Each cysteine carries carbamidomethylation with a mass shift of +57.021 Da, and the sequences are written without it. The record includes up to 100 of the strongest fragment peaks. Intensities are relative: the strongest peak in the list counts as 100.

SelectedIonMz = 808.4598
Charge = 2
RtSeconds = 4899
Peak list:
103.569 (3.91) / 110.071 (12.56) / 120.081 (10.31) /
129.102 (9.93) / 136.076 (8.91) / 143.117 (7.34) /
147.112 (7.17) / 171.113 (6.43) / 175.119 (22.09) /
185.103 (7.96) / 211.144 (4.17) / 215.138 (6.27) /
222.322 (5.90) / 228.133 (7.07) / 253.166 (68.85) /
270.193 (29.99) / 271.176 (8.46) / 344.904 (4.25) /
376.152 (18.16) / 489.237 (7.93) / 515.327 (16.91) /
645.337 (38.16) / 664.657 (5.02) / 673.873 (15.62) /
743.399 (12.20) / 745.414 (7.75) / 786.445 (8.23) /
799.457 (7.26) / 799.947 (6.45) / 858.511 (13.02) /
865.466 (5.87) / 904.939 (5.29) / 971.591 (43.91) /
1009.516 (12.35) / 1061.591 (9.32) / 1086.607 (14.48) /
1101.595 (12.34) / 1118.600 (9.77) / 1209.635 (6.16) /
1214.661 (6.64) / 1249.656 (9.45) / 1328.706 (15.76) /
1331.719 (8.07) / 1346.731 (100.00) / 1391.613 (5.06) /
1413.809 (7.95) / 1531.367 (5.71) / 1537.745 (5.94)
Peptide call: LRPYDIITELNLR (firm, 99%)
Modified residues: none | Chemical formula: C73H122N20O21 | Monoisotopic mass: 1614.9093 Da | Precursor error: -2.7 ppm | Bonds covered: 10 of 12 | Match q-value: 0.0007 | Neutral mass: 1614.905 Da
Labelled peaks: 136.076 is immonium Y | 175.119 is y1 | 215.138 is int(IT) | 228.133 is int(LN) | 253.166 is b2-NH3 | 270.193 is b2 | 271.176 is y2-NH3 | 376.152 is int(PYD) | 489.237 is int(PYDI) | 515.327 is y4 | 645.337 is b5 | 673.873 is y11++ | 743.399 is y12-NH3++ | 745.414 is y6 | 799.457 is precursor-H2O++ | 799.947 is precursor-NH3++ | 858.511 is y7 | 971.591 is y8 | 1086.607 is y9 | 1101.595 is b9 | 1214.661 is b10 | 1249.656 is y10 | 1328.706 is b11 | 1346.731 is y11

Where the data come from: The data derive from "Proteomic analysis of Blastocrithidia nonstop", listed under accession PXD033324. The sample: organism: Blastocrithidia nonstop; strain: p57; material: cells; extract: tryptic peptides (FASP). Enzyme: trypsin. Tandem mass spectra were obtained on LTQ Orbitrap Elite by means of HCD fragmentation.